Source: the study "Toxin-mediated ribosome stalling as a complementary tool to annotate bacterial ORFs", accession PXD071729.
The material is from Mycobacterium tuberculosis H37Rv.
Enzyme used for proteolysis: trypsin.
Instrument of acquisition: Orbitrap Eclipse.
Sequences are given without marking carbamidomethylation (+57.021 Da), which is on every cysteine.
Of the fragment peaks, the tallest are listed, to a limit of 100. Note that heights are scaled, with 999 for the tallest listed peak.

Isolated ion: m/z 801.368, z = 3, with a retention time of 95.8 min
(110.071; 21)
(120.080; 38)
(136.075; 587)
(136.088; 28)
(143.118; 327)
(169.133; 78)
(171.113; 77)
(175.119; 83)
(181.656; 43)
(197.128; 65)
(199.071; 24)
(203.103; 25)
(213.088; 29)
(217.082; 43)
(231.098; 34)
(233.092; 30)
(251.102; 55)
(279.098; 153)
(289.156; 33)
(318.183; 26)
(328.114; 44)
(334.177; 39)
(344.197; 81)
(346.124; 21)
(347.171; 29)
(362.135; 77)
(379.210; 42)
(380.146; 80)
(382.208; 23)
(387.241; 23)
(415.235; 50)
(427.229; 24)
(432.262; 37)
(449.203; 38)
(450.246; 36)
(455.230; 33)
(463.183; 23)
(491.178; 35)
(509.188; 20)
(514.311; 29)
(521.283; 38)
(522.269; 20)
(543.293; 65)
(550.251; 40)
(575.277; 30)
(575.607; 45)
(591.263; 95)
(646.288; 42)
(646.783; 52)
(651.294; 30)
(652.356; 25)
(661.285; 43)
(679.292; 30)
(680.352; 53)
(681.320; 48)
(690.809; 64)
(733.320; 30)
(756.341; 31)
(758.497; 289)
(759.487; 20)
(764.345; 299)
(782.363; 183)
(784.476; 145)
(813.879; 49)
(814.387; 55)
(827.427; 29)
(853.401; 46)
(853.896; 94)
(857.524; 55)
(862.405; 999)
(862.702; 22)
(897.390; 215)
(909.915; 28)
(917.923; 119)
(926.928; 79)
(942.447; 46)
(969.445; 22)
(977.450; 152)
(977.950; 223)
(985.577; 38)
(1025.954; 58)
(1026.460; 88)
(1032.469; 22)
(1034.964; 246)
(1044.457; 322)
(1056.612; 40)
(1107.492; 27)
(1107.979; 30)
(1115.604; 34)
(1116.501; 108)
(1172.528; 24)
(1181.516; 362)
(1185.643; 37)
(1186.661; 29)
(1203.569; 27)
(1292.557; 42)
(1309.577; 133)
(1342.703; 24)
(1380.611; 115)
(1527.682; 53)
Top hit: GLYDTEPVFAQHFDTCAAGFR
Conf.: near certain
Other possibilities: n/a
Mods: only the fixed ones
Elemental formula: C108H152N28O33S
Monoisotopic mass: 2401.0797 Da
Bonds covered: 18 of 20
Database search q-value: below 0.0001
Protein match: Phenolphthiocerol/phthiocerol polyketide synthase subunit E (ppsE, P9WQE1)
Precursor neutral mass: 2401.082 Da
Order not fixed by the main ion series: G1-L2, G19-F20
Interpreted peaks:
862.405,y15++
136.075,immonium Y
1181.516,y10+
143.118,a2+
1044.457,y9+
764.345,y13++
1034.964,y18++
977.950,y17++ isotope
897.390,y8+
782.363,y7+
279.098,internal YD
977.450,y17++
1309.577,y11+
917.923,y16-H2O++
1380.611,y12+
1116.501,y19++
591.263,y10++
853.896,y15-NH3++
1026.460,y18-H2O++ isotope
175.119,y1+
344.197,internal PVF
380.146,internal YDT
926.928,y16++
169.133,internal PV-CO
171.113,b2+
362.135,internal YDT-H2O
197.128,internal PV
543.293,internal PVFAQ
690.809,y12++
1025.954,y18-H2O++
251.102,internal YD-CO
814.387,y14++ isotope
680.352,internal PVFAQH
1527.682,y13+
646.783,y11-NH3++
415.235,internal PVFA
813.879,y14++
681.320,y6+
853.401,y15-H2O++
328.114,internal DTE-H2O
217.082,internal DT
661.285,b6-H2O+
1292.557,y11-NH3+
646.288,y11-H2O++
379.210,y3+
550.251,b5+
334.177,b3+
120.080,immonium F
449.203,b4+
521.283,y5+
450.246,y4+
231.098,internal TE
679.292,b6+
1107.979,y19-NH3++
213.088,internal TE-H2O
347.171,internal FAQ
1203.569,b11-H2O+
1107.492,y19-H2O++
203.103,internal TE-CO
199.071,internal DT-H2O
346.124,internal DTE
110.071,immonium H
509.188,internal YDTE
Likely interfering peptide: LGFVEAQGGGTILLAR (2+), giving b3+ 318.183, y9+ 857.524, y10+ 985.577, y11+ 1056.612